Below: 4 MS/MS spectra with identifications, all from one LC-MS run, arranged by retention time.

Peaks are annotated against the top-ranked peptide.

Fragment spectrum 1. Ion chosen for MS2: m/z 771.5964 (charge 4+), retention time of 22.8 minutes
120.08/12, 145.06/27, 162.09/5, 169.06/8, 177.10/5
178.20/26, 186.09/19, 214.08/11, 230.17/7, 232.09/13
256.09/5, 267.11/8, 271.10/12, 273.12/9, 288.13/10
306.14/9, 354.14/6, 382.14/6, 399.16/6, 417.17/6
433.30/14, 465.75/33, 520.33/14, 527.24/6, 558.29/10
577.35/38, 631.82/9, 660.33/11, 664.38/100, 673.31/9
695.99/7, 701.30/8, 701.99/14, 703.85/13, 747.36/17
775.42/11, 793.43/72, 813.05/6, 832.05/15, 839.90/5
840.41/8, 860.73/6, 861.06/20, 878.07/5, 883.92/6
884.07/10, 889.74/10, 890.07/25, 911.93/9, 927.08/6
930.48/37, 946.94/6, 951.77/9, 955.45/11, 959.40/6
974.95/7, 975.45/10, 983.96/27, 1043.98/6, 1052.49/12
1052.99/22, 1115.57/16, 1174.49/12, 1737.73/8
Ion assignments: 433.30 = y2; 520.33 = y3; 577.35 = y4; 664.38 = y5; 793.43 = y6; 930.48 = y7; 465.75 = y7++; 1115.57 = y9; 558.29 = y9++; 631.82 = y10++; 660.33 = y11++; 703.85 = y12++; 747.36 = y13++; 839.90 = y15++; 911.93 = y17++; 955.45 = y18++; 983.96 = y19++; 1052.49 = y20++; 701.99 = y20+++; 860.73 = y25+++; 889.74 = y26+++; 145.06 = b2; 232.09 = b3; 417.17 = b5; 1174.49 = b13; 775.42 = y6-H2O; 946.94 = y18-NH3++; 974.95 = y19-H2O++; 975.45 = y19-NH3++; 1043.98 = y20-NH3++; 214.08 = b3-H2O; 271.10 = b4-H2O; 399.16 = b5-H2O; 186.09 = int GQ; 267.11 = int HE; 273.12 = int SGQ; 354.14 = int HES; 120.08 = imm. F; 230.17 = tag ion; 840.41 = y15++ isotope; 890.07 = y26+++ isotope; 1052.99 = y20++ isotope
Best hit: SGSGQSSGFGQHGSGSGQSSGFGQHESGSGK(+229.16)
Conf.: 0.99
Other possibilities: none found
Bonds covered: 20 of 30
Protein's organism: Homo sapiens
Order not shown by the fragments: S1-G2, G4-Q5, S7-Q11, G15-S16, G17-Q18, G23-Q24, G30-K31

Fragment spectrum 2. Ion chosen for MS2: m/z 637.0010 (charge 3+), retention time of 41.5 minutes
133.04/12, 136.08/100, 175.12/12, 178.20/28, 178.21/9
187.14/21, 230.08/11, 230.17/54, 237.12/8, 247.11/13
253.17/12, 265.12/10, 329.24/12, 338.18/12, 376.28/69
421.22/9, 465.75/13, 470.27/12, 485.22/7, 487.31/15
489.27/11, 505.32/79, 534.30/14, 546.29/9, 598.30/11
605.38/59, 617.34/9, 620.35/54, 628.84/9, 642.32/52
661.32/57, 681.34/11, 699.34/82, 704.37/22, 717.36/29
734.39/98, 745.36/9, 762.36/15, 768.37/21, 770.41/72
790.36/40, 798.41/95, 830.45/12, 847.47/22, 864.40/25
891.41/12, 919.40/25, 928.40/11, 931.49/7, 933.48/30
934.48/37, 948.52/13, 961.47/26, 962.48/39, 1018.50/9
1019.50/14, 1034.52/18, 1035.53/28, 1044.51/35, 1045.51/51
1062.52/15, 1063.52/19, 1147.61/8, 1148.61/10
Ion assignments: 376.28 = y1; 505.32 = y2; 253.17 = y2++; 620.35 = y3; 734.39 = y4; 847.47 = y5; 948.52 = y6; 470.27 = b4; 642.32 = b6; 699.34 = b7; 798.41 = b8; 961.47 = b9; 1062.52 = b10; 487.31 = y2-H2O; 717.36 = y4-NH3; 830.45 = y5-NH3; 931.49 = y6-NH3; 465.75 = y6-H2O++; 681.34 = b7-H2O; 1044.51 = b10-H2O; 770.41 = a8; 933.48 = a9; 1034.52 = a10; 237.12 = int YT-CO; 247.11 = int YT-H2O; 265.12 = int YT; 136.08 = imm. Y; 230.17 = tag ion; 1063.52 = b10 isotope
Best hit: LRAEGDGVYTLNDEK(+229.16)
Conf.: 0.99
Other possibilities: none found
Bonds covered: 10 of 14
Protein's organism: Mus musculus
Order not shown by the fragments: L1-E4, G5-D6

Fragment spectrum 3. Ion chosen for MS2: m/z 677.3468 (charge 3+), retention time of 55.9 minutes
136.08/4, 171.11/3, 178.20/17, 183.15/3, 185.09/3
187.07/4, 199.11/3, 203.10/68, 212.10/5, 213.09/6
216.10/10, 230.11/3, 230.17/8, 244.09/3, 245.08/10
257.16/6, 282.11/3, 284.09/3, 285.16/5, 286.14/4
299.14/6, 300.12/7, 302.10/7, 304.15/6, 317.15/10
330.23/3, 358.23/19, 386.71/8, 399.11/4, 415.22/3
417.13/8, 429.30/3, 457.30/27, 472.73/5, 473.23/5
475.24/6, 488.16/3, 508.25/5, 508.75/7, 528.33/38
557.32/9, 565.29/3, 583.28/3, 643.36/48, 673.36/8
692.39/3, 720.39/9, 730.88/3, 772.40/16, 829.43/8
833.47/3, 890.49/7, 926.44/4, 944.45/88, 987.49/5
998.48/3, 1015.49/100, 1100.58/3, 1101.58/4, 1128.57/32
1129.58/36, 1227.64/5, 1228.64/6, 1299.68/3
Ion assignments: 203.10 = y2; 304.15 = y3; 358.23 = b1; 457.30 = b2; 528.33 = b3; 643.36 = b4; 772.40 = b5; 829.43 = b6; 944.45 = b7; 1015.49 = b8; 1128.57 = b9; 1227.64 = b10; 185.09 = y2-H2O; 286.14 = y3-H2O; 926.44 = b7-H2O; 330.23 = a1; 429.30 = a2; 987.49 = a8; 1100.58 = a9; 171.11 = int VA; 187.07 = int AD; 199.11 = int TP; 212.10 = int QT-H2O; 216.10 = int SQ; 230.11 = int QT; 244.09 = int GDA; 245.08 = int DE; 284.09 = int DEG-H2O; 285.16 = int VAGG; 299.14 = int SQT-H2O; 302.10 = int DEG; 317.15 = int SQT; 417.13 = int DEGD; 230.17 = tag ion; 1101.58 = a9 isotope; 1129.58 = b9 isotope; 1228.64 = b10 isotope
Best hit: (+229.16)-QVADEGDALVAGGVSQTPS
Conf.: 0.99
Other possibilities: none found
Bonds covered: 12 of 18
Order not shown by the fragments: A11-Q16, P18-S19

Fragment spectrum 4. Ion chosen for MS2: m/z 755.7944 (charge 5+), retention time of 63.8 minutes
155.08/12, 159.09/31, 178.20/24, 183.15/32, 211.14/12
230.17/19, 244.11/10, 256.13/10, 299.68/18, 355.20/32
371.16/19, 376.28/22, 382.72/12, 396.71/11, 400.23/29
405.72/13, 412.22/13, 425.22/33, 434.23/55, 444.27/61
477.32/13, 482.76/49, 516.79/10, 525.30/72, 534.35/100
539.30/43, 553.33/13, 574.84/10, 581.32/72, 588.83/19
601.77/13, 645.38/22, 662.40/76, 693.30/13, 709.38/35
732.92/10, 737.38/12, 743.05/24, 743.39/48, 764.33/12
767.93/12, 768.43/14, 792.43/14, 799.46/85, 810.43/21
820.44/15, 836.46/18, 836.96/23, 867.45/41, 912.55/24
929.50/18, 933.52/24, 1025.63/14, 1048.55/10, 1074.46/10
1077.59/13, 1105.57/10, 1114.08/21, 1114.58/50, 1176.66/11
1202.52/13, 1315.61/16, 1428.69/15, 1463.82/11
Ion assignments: 376.28 = y1; 477.32 = y2; 534.35 = y3; 662.40 = y4; 799.46 = y5; 400.23 = y5++; 912.55 = y6; 1025.63 = y7; 1463.82 = y10; 767.93 = y11++; 836.46 = y12++; 1114.08 = y18++; 743.05 = y18+++; 444.27 = b2; 581.32 = b3; 709.38 = b4; 355.20 = b4++; 810.43 = b5; 405.72 = b5++; 867.45 = b6; 434.23 = b6++; 482.76 = b7++; 1077.59 = b8; 539.30 = b8++; 1176.66 = b9; 588.83 = b9++; 645.38 = y4-NH3; 1105.57 = y18-NH3++; 792.43 = b5-H2O; 396.71 = b5-H2O++; 425.22 = b6-H2O++; 553.33 = a3; 155.08 = int GP; 183.15 = int PI-CO; 211.14 = int PI; 244.11 = int WG; 256.13 = int TGP; 371.16 = int PGTN(+0.98); 159.09 = imm. W; 230.17 = tag ion; 743.39 = y18+++ isotope; 768.43 = y11++ isotope; 836.96 = y12++ isotope; 1114.58 = y18++ isotope
Best hit: (+229.16)-VDHQTGPIVWGEPGTN(+0.98)GQHAFYQLIHQGTK(+229.16)
Conf.: 0.90
Other possibilities: (+229.16)-VDHQTGPIVWGEPGTNGQ(+0.98)HAFYQLIHQGTK(+229.16) (prob. 0.05)
The fragments leave the site open.
Bonds covered: 19 of 29
Protein's organism: Mus musculus
Order not shown by the fragments: V1-D2, W10-E12, P13-Q18, F21-Q23

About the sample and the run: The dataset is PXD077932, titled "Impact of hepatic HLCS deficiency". The sample was sourced from Mus musculus. Study of how liver-specific loss of the biotin ligase Hlcs, which removes all biotin-dependent carboxylation, changes the liver proteome. Livers of 24 h fasted Hlcs floxed mice injected with eGFP (control) or iCre virus were pooled in one TMT 10-plex set and fractionated into 24 fractions. Conditions of this sample: run type: fraction series; material: liver; genotype: Hlcs floxed; time: 24 h fasted; tmt mix: eGFP-injected control and iCre-injected Hlcs liver knockout; fraction: 7. The proteins were cleaved with trypsin. The peptide ions were fragmented by HCD; the mass spectrometer was Orbitrap Fusion Lumos.